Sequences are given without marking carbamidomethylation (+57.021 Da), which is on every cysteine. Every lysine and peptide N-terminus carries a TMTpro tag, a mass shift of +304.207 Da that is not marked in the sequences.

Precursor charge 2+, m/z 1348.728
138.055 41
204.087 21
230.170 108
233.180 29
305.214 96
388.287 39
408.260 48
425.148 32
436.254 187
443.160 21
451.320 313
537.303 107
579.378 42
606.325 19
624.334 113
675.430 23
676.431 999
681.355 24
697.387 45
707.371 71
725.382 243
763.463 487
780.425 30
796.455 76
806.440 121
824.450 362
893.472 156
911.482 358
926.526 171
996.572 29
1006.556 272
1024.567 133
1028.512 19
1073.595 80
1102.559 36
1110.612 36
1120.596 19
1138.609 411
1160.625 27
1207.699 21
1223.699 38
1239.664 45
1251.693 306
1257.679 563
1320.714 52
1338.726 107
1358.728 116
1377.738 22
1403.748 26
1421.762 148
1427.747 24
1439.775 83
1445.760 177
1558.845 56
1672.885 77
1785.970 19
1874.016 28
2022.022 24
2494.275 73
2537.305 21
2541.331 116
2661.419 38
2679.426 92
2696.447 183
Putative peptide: MTSTVSINISTPSFYSPQK 99%
Molecular formula: C108[13C]14H196N24[15N]4O37S; Monoisotopic mass: 2695.4388 Da; Cleavages seen: 18 of 18; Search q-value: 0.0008
Ion assignments: y1 +K = 451.320, y2 +Q = 579.378, y3 +P = 676.431, y4 +S = 763.463, y5 +Y = 926.526, y6 +F = 1073.595, y7 +S = 1160.625, y8 +P = 1257.679, y9 +T = 1358.728, y10 +S = 1445.760, y11 +I = 1558.845, y12 +N = 1672.885, y13 +I = 1785.970, b1 +M = 436.254, b2 +T = 537.303, b3 +S = 624.334, b4 +T = 725.382, b5 +V = 824.450, b6 +S = 911.482, b7 +I = 1024.567, b8 +N = 1138.609, b9 +I = 1251.693, b10 +S = 1338.726, b11 +T = 1439.775, y8-H2O = 1239.664, y10-H2O = 1427.747, b3-H2O = 606.325, b4-H2O = 707.371, b5-H2O = 806.440, b7-H2O = 1006.556, b8-H2O = 1120.596, b10-H2O = 1320.714, b11-H2O = 1421.762, a1 = 408.260, a4 = 697.387, a5 = 796.455, a7 = 996.572, a8 = 1110.612, a9 = 1223.699, precursor = 2696.447, intact tag = 305.214

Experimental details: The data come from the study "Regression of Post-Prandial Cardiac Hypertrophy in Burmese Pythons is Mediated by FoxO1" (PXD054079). Organism(s): Python bivittatus. The sample: material: heart ventricle tissue; mixed: pooled feeding timepoints (TMT multiplex). The peptides result from digestion with trypsin. The mass spectrometer used for acquisition was Q Exactive HF-X. Fragments with a clear isotope pattern were recalculated as singly charged ions.